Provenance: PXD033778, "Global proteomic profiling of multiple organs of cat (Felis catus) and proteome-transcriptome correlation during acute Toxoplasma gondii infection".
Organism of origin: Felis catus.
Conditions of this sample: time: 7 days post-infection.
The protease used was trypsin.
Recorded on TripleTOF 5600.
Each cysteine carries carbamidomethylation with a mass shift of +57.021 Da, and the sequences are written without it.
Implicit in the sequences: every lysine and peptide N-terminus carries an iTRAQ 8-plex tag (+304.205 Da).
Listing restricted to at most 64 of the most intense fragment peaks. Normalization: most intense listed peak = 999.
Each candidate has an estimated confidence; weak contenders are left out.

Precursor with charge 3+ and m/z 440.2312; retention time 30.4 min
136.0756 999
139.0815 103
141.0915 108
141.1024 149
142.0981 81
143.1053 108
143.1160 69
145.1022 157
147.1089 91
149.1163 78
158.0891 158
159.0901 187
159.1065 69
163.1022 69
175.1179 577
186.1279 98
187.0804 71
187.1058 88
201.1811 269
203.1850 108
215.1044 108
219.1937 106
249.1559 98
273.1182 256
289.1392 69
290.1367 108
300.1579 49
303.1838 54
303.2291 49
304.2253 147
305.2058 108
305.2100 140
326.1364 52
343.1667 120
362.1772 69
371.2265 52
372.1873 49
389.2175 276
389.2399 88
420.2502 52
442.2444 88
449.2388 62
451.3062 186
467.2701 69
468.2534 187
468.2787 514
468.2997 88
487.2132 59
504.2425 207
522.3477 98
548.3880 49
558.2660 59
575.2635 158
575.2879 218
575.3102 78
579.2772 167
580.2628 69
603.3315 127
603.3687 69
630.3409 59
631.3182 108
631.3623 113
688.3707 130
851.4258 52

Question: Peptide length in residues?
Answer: 8 residues.

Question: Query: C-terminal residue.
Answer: Residue: arginine (R).

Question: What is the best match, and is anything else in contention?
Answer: YYLADVDR, probability 0.99

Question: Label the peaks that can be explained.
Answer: 136.08 (immonium Y); 175.12 (y1); 468.28 (b1); 389.22 (y3); 273.12 (y2-NH3); 575.29 (y5); 504.24 (y4); 688.37 (y6); 487.21 (y4-NH3); 558.27 (y5-NH3); 851.43 (y7); 372.19 (y3-NH3); 300.16 (internal LAD)

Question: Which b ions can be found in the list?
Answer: b1.

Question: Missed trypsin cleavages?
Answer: The peptide contains none.

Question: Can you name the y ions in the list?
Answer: y1, y3, y4, y5, y6 and y7.